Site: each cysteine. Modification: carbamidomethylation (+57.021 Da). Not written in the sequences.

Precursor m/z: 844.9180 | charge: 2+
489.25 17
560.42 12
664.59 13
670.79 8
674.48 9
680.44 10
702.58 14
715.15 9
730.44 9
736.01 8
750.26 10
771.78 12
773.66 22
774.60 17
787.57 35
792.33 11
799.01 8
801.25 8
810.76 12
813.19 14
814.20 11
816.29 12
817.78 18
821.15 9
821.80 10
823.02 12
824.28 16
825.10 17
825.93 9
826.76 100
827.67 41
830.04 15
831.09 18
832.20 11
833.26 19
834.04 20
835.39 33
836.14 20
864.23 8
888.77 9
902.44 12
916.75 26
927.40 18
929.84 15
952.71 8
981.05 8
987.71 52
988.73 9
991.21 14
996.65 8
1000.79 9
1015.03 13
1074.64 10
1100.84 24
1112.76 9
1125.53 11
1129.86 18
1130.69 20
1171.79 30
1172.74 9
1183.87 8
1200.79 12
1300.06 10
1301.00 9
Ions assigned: 489.25 -> y4; 560.42 -> y5 +A; 787.57 -> y7 +NI; 916.75 -> y8 +E; 987.71 -> y9 +A; 1100.84 -> y10 +L; 1171.79 -> y11 +A; 1300.06 -> y12 +Q; 715.15 -> y13++ +E; 771.78 -> y14++ +I; 702.58 -> b6; 773.66 -> b7 +A; 902.44 -> b8 +E; 1129.86 -> b10 +NI; 1200.79 -> b11 +A; 1112.76 -> b10-NH3; 674.48 -> a6; 836.14 -> parent-H2O++; 988.73 -> y9 isotope; 1172.74 -> y11 isotope; 1301.00 -> y12 isotope
Hits:
1. M(+15.99)IEQALAENIADQAR, confident, 99%
Chemical formula: C69H117N21O26S | Bonds covered: 10 of 14 | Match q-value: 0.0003 | Observed mass: 1687.821 Da

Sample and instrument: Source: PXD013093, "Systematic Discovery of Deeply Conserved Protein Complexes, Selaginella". Sample: Selaginella moellendorffii. Sample conditions: run type: fraction series; material: green tissue; extract: native protein extract, size exclusion chromatography; fraction: SEC fraction 30. Proteins were proteolysed with trypsin. For these measurements the instrument was Orbitrap Fusion Lumos. Low-resolution MS/MS; allow 0.5 m/z on fragment masses.